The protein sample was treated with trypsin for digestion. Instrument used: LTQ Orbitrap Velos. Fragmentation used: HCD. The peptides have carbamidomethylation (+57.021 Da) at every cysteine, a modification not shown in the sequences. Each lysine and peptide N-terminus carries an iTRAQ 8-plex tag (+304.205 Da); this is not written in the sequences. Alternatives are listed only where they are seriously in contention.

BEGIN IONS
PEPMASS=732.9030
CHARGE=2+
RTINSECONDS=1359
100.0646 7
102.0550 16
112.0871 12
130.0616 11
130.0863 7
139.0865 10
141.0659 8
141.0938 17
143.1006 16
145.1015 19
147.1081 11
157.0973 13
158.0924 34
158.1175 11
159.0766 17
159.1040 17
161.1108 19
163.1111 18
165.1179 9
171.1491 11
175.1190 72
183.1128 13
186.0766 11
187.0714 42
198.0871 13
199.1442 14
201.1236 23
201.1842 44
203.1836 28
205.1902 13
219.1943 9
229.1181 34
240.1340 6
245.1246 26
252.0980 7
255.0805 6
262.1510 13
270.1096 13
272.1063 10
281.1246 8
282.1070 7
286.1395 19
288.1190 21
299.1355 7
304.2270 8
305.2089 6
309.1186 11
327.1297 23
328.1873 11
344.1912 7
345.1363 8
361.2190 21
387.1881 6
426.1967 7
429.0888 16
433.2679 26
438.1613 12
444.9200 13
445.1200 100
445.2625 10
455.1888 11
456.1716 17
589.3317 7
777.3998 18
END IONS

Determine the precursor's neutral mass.
The m/z less the proton mass (1.00728), all multiplied by 2, is 1463.791 Da.

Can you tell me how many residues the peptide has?
The peptide has 11 residues.

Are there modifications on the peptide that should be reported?
Negative.

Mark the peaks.
175.1190 y1, 262.1510 y2, 361.2190 y3, 589.3317 y5, 433.2679 b1, 777.3998 b5, 158.0924 y1-NH3, 245.1246 y2-NH3, 344.1912 y3-NH3, 270.1096 int. TGE-H2O, 286.1395 int. GEV, 288.1190 int. TGE, 328.1873 int. EVV, 345.1363 int. GTGE, 387.1881 int. TGEV, 102.0550 imm(E), 112.0871 imm(R-NH3), 305.2089 tag ion

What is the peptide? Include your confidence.
QGTGEVVEVSR (very strong)